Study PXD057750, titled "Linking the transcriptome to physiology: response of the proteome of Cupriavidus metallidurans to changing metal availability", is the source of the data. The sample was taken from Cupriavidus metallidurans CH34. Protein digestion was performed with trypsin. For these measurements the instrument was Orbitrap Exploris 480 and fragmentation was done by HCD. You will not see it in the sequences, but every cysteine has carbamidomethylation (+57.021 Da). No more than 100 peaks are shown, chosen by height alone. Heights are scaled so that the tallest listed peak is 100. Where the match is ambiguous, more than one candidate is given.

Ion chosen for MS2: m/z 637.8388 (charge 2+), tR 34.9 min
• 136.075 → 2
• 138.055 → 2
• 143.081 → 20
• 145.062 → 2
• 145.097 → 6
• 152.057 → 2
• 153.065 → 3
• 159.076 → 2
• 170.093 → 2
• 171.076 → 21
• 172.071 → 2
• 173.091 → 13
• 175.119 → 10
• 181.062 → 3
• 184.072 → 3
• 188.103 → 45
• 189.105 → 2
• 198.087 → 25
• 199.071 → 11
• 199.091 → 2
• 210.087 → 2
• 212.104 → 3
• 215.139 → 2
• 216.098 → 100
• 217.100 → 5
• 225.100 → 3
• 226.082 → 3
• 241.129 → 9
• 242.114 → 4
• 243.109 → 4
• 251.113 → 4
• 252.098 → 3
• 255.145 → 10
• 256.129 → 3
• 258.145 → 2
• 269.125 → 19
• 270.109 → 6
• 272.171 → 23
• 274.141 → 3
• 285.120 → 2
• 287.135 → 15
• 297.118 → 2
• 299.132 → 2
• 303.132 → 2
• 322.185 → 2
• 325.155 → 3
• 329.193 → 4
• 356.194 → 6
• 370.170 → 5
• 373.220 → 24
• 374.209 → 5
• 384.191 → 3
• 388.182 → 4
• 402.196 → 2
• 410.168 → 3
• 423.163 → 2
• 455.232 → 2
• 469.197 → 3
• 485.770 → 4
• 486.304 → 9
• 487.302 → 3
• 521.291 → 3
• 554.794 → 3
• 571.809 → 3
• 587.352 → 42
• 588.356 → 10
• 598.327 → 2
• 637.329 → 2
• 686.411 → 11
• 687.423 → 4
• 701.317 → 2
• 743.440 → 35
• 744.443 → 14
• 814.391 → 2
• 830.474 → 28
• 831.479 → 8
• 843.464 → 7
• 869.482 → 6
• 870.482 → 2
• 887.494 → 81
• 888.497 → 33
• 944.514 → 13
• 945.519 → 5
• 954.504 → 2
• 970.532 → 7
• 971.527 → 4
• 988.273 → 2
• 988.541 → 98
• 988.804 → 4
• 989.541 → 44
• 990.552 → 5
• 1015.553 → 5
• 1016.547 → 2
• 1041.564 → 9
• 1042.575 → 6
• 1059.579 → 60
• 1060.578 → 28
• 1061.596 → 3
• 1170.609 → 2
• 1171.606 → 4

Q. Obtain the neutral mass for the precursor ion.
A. With 1.00728 as the proton mass, (m/z − 1.00728) × 2 = 1273.663 Da.

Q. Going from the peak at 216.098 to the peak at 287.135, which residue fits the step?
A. Between the peaks lies a gap of 71.037, matching alanine (A), for which the residue mass is 71.037.

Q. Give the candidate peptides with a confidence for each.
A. NTATGSGVTITPR, probability 99%

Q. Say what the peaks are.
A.
145.062	internal GS
145.097	internal TA-CO
159.076	internal TG
173.091	internal TA
175.119	y1
188.103	a2
189.105	a2 isotope
198.087	b2-H2O
199.071	b2-NH3
199.091	b2-H2O isotope
215.139	internal TI
216.098	b2
217.100	b2 isotope
255.145	y2-NH3
256.129	internal TAT-H2O
258.145	internal GVT
269.125	b3-H2O
270.109	b3-NH3
272.171	y2
274.141	internal TAT
287.135	b3
303.132	internal TGSG
356.194	y3-NH3
370.170	b4-H2O
373.220	y3
388.182	b4
485.770	y10-H2O++
486.304	y4
487.302	y4 isotope
521.291	y11-H2O++
571.809	y12-H2O++
587.352	y5
588.356	y5 isotope
743.440	y7
744.443	y7 isotope
830.474	y8
831.479	y8 isotope
869.482	y9-H2O
870.482	y9-H2O isotope
887.494	y9
888.497	y9 isotope
970.532	y10-H2O
971.527	y10-H2O isotope
988.541	y10
989.541	y10 isotope
990.552	y10 2nd isotope
1041.564	y11-H2O
1042.575	y11-H2O isotope
1059.579	y11
1060.578	y11 isotope

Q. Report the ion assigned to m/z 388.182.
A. You are looking at b4 at m/z 388.182, which corresponds to the first 4 residues (NTAT), charge 1+.

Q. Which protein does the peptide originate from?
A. Aminomethyltransferase (gcvT, Q1LHM4), residues 130 to 142.

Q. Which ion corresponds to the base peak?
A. The peak at m/z 216.098 is assigned to b2, which represents the first 2 residues (NT), charge 1+.

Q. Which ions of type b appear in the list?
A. b2, b3 and b4.